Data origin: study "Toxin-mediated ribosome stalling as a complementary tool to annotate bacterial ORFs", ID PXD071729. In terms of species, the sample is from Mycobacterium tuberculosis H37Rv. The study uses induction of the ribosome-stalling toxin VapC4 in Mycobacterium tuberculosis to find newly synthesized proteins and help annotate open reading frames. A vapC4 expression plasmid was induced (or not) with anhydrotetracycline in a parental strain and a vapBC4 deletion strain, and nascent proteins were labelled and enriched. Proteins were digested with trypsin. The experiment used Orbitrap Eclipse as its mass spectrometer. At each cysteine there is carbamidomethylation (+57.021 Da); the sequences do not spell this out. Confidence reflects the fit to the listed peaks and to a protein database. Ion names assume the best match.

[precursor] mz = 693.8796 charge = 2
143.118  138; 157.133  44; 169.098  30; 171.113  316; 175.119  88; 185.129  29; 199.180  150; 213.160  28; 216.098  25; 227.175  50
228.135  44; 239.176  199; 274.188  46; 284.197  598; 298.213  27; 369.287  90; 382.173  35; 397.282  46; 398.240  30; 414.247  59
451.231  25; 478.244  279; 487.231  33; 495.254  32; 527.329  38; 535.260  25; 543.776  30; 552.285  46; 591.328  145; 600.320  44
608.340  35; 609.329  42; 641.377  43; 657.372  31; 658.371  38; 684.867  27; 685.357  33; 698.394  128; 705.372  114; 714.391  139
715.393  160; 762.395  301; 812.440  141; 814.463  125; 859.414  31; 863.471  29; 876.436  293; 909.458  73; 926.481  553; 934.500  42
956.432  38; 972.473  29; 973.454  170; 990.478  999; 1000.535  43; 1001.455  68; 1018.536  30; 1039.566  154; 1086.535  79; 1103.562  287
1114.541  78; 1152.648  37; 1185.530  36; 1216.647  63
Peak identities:
m/z 175.119: y1 +R
m/z 274.188: y2 +V
m/z 478.244: y4 +GM(+15.99)
m/z 591.328: y5 +L
m/z 705.372: y6 +N
m/z 762.395: y7 +G
m/z 876.436: y8 +N
m/z 990.478: y9 +N
m/z 1103.562: y10 +I
m/z 552.285: y10(2+)
m/z 1216.647: y11 +L
m/z 171.113: b2 +VA
m/z 284.197: b3 +L
m/z 397.282: b4 +I
m/z 414.247: y4-64
m/z 527.329: y5-64
m/z 641.377: y6-64
m/z 698.394: y7-64
m/z 812.440: y8-64
m/z 859.414: y8-17
m/z 926.481: y9-64
m/z 973.454: y9-17
m/z 487.231: y9-17(2+)
m/z 1039.566: y10-64
m/z 1086.535: y10-17
m/z 543.776: y10-17(2+)
m/z 1152.648: y11-64
m/z 608.340: b6-17
m/z 143.118: a2
m/z 369.287: a4
m/z 157.133: internal AL-28
m/z 185.129: internal AL
m/z 199.180: internal LI-28
m/z 227.175: internal LI
m/z 228.135: internal IN
m/z 298.213: internal ALI
Candidates:
* VALINNGNLGM(+15.99)VR (almost certain, 99%)
Modifications: oxidation on M11; Chemical formula: C58H103N19O18S; Monoisotopic mass: 1385.7449 Da; Precursor error: -0.2 ppm; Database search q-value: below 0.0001; Protein match: Acetolactate synthase large subunit IlvB1 (ilvB1, P9WG41); Organism: Mycobacterium tuberculosis; Precursor neutral mass: 1385.745 Da; Stretches of unproven order: V1-A2, G10-M11